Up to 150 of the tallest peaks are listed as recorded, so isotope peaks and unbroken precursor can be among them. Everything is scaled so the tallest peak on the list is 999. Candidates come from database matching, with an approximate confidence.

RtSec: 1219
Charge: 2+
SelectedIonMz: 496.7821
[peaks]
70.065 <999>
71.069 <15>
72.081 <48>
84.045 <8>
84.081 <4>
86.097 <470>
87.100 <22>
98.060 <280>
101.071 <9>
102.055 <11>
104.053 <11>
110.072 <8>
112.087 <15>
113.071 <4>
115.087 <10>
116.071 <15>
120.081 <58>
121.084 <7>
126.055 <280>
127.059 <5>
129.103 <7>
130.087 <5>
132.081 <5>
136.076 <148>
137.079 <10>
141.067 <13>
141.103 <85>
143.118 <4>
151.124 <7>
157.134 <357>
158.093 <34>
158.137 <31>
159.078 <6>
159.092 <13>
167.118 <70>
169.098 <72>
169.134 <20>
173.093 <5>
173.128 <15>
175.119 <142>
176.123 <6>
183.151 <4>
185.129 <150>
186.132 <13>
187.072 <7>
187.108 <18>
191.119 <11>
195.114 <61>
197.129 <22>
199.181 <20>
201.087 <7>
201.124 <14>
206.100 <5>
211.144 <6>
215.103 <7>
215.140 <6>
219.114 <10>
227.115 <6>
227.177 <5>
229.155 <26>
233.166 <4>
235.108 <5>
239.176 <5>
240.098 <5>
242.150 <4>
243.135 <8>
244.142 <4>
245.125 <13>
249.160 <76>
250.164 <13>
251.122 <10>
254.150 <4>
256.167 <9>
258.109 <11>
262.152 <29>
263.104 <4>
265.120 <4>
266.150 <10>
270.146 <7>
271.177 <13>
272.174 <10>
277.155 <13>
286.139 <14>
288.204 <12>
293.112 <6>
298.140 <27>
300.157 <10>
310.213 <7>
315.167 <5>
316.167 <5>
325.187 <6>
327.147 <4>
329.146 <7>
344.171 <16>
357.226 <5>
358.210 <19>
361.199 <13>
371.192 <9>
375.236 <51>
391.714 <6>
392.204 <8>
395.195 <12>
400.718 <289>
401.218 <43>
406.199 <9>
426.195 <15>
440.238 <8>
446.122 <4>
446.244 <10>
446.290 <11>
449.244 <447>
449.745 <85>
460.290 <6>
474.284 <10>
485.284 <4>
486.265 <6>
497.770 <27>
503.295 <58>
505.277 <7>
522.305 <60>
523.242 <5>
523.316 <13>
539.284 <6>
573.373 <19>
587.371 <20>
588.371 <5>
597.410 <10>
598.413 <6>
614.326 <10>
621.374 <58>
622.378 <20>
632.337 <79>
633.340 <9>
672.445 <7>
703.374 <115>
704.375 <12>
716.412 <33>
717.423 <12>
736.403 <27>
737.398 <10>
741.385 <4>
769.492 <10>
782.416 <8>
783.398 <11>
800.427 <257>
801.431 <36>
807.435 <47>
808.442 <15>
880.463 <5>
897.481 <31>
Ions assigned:
175.119	y1 +R
288.204	y2 +L
375.236	y3 +S
522.305	y4 +F
621.374	y5 +V
736.403	y6 +D
807.435	y7 +A
185.129	b2 +AL
256.167	b3 +A
371.192	b4 +D
158.093	y1-NH3
271.177	y2-NH3
357.226	y3-H2O
358.210	y3-NH3
505.277	y4-NH3
167.118	b2-H2O
157.134	a2
286.139	int. ADV
300.157	int. LAD
72.081	imm(V)
86.097	imm(L/I)
112.087	imm(R-NH3)
120.081	imm(F)
87.100	imm(L/I) isotope
121.084	imm(F) isotope
158.137	a2 isotope
176.123	y1 isotope
186.132	b2 isotope
622.378	y5 isotope
808.442	y7 isotope
Possible peptides:
1) ALADVFSLR as its M+1 isotope [0.90]
Elemental formula: C45H74N12O13
Share of listed intensity explained: 29%
Bond coverage: 7 of 8
Neutral mass: 991.550 Da (M+1 peak)
Probable co-eluting peptide: LYELIWR/2 at m/z 496.78, with b2 277.155, y2 361.199, b3 406.199, y3 474.284, y4 587.371, y5 716.412

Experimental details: Digestion: trypsin. Peptides were fragmented with HCD and the spectra were recorded on Q Exactive.